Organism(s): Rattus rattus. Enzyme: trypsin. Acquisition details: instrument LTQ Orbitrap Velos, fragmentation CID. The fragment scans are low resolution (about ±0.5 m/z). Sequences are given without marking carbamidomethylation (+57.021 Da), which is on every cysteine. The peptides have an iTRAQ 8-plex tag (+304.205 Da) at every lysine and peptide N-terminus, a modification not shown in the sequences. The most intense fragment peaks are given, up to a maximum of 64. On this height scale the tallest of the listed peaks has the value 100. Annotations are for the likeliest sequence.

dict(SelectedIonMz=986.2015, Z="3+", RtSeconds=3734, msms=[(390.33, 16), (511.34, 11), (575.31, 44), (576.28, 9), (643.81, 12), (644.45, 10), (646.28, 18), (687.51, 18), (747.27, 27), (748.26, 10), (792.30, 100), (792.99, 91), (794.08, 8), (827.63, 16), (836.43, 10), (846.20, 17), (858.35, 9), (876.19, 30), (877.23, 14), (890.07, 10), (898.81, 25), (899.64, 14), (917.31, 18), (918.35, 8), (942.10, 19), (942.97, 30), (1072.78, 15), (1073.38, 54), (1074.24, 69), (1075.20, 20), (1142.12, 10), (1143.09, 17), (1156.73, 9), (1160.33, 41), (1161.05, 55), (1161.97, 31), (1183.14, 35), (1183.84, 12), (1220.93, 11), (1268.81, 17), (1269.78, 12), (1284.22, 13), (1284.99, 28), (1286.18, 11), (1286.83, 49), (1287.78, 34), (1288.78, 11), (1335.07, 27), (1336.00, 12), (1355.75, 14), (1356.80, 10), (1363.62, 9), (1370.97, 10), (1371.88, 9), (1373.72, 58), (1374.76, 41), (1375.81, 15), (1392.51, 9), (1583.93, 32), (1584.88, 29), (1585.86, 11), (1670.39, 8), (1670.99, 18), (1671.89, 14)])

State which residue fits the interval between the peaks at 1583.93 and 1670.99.
The two peaks differ by 87.06; this matches serine (S), residue mass 87.03.

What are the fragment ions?
  390.33 y4 or a1
  575.31 y6
  643.81 y13^2
  646.28 y7
  687.51 y14^2
  747.27 y8
  748.26 y8 isotope
  792.30 b13^2
  836.43 b14^2
  858.35 y9-H2O
  876.19 y9
  877.23 y9 isotope
  890.07 y18-H2O^2
  898.81 y18^2
  942.97 y19^2
  1073.38 b8
  1284.22 b23^2
  1286.83 y13
  1287.78 y13 isotope
  1335.07 b24^2
  1363.62 b25^2
  1373.72 y14
  1374.76 y14 isotope
  1583.93 b13
  1584.88 b13 isotope
  1670.99 b14
  1671.89 b14 isotope

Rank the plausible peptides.
LADLEAGVSPLNVSPSILETAGQTGGR
P(correct): 0.99

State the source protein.
Rab11 family-interacting protein 1 (Rab11fip1, A0A0G2JYK2, Rattus norvegicus), residues 904 to 930.